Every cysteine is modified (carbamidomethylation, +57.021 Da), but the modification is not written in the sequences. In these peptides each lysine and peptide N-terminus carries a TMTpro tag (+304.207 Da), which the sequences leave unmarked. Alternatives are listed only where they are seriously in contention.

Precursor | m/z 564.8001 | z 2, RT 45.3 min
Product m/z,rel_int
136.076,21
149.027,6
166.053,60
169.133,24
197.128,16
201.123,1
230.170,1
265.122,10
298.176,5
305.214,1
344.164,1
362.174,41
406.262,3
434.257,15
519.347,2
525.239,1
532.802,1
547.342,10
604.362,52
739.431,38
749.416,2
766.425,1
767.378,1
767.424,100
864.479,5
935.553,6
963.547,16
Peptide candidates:
1. EIGYPVM(+15.99), 0.99
Modified residues: oxidation on M7 | Formula: C45[13C]7H82N8[15N]2O15S | Monoisotopic mass: 1127.5857 Da | Error: -0.1 ppm | Explained intensity: 98% | Cleavages seen: 6 of 6 | From protein: Propionyl-CoA carboxylase alpha chain, mitochondrial (Pcca, Q91ZA3) | Species: Mus musculus | Observed mass: 1127.586 Da | Stretches of unproven order: none
Peak identities: 136.076 = imm. Y, 166.053 = y1, 169.133 = int PV-CO, 197.128 = int PV, 201.123 = y2-CH4SO, 265.122 = y2, 298.176 = y3-CH4SO, 305.214 = intact tag, 344.164 = y3-H2O, 362.174 = y3, 406.262 = a1, 434.257 = b1, 519.347 = a2, 525.239 = y4, 532.802 = prec-CH4SO^2, 547.342 = b2, 604.362 = b3, 739.431 = a4, 749.416 = b4-H2O, 767.424 = b4, 864.479 = b5, 935.553 = a6, 963.547 = b6

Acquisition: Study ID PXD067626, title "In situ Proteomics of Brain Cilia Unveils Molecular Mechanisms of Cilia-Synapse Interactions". Sample from Mus musculus. Sample conditions: extract: streptavidin-enriched biotinylated proteins; fraction: fraction 4. Proteolysis: trypsin. Precursors were fragmented using HCD.